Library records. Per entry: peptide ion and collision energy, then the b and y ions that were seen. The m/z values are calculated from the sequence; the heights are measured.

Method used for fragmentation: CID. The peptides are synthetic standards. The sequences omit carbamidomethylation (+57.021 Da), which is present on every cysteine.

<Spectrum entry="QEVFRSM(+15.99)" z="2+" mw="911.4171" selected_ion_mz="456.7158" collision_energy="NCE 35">
<mz>253.085 258.108 328.165 409.186 556.255 655.323</mz>
<int>363 91 454 999 908 272</int>
<ann>"y2" "b2" "y5 2+" "y3" "y4" "y5"</ann>
</Spectrum>

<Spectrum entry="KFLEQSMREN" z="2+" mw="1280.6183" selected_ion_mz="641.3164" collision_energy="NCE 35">
<mz>276.171 389.255 418.204 510.768 518.297 549.245 575.290 577.269 636.277 733.388 764.336 864.428 893.378 1006.462 1020.530 1153.531</mz>
<int>136 136 136 227 272 182 500 136 136 45 636 91 681 954 45 999</int>
<ann>"b2" "b3" "y3" "b8 2+" "b4" "y4" "b9 2+" "y9 2+" "y5" "b6" "y6" "b7" "y7" "y8" "b8" "y9"</ann>
</Spectrum>

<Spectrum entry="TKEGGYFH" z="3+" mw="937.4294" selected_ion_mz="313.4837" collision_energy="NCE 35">
<mz>115.579 156.077 208.611 230.150 233.608 237.121 262.119 290.629 303.145 355.151 359.193 392.187 416.214 419.198 466.208 473.235 523.230</mz>
<int>10 70 30 60 250 130 140 110 569 110 30 10 60 999 210 50 70</int>
<ann>"b2 2+" "y1" "b4 2+" "b2" "y3 2+" "b5 2+" "y4 2+" "y5 2+" "y2" "y6 2+" "b3" "b7 2+" "b4" "y7 2+" "y3" "b5" "y4"</ann>
</Spectrum>

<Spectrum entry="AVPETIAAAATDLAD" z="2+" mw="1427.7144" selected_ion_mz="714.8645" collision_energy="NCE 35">
<mz>205.082 318.166 397.208 433.193 498.256 534.241 605.278 611.340 676.315 682.377 747.352 753.414 818.389 824.451 895.488 931.473 996.536 1032.521 1111.563 1224.647 1258.616 1295.684</mz>
<int>12 24 35 59 59 329 963 705 776 341 188 670 893 999 446 82 165 47 141 141 24 24</int>
<ann>"y2" "y3" "b4" "y4" "b5" "y5" "y6" "b6" "y7" "b7" "y8" "b8" "y9" "b9" "b10" "y10" "b11" "y11" "b12" "b13" "y13" "b14"</ann>
</Spectrum>

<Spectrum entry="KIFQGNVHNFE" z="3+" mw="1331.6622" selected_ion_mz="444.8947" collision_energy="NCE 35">
<mz>148.060 242.186 259.160 287.671 295.129 344.692 380.175 389.255 394.227 408.685 409.172 462.756 472.715 517.313 519.778 546.231 574.335 593.312 602.791 645.299 688.378 759.342 816.363</mz>
<int>150 40 70 30 20 50 70 40 50 40 20 10 30 30 100 80 20 999 40 40 20 30 10</int>
<ann>"y1" "b2" "b4 2+" "b5 2+" "y2" "b6 2+" "y6 2+" "b3" "b7 2+" "y7 2+" "y3" "b8 2+" "y8 2+" "b4" "b9 2+" "y4" "b5" "b10 2+" "y10 2+" "y5" "b6" "y6" "y7"</ann>
</Spectrum>